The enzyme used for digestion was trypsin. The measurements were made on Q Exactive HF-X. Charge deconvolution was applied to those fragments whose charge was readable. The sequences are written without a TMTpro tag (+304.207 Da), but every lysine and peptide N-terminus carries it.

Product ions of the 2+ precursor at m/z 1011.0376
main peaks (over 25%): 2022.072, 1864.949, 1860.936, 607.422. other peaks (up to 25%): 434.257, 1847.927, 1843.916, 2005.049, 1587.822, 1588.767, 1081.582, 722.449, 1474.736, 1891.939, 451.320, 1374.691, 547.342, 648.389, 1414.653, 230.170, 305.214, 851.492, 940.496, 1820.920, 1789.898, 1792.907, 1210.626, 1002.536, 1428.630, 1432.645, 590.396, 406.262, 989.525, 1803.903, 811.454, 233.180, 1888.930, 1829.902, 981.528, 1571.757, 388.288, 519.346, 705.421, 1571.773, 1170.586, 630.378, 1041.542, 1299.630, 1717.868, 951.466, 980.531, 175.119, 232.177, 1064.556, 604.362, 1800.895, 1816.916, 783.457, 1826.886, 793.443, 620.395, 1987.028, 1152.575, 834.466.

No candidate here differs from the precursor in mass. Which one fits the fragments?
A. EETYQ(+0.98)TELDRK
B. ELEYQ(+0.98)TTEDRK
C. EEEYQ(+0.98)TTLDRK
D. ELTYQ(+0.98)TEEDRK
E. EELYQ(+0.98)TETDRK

Answer: D
How many b and y ions does each candidate match? 7 for A, 11 for B, 7 for C, 18 for D and 7 for E.

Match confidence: 0.99
Ions assigned:
451.32  y(1)
607.42  y(2)
722.45  y(3)
851.49  y(4)
980.53  y(5)
1081.58  y(6)
1210.63  y(7)
1474.74  y(9)
1587.82  y(10)
434.26  b(1)
547.34  b(2)
648.39  b(3)
811.45  b(4)
940.50  b(5)
1041.54  b(6)
1170.59  b(7)
1299.63  b(8)
1414.65  b(9)
590.40  y(2)-NH3
705.42  y(3)-NH3
834.47  y(4)-NH3
1064.56  y(6)-NH3
630.38  b(3)-H2O
793.44  b(4)-H2O
1152.58  b(7)-H2O
406.26  a(1)
519.35  a(2)
620.40  a(3)
783.46  a(4)
305.21  tag ion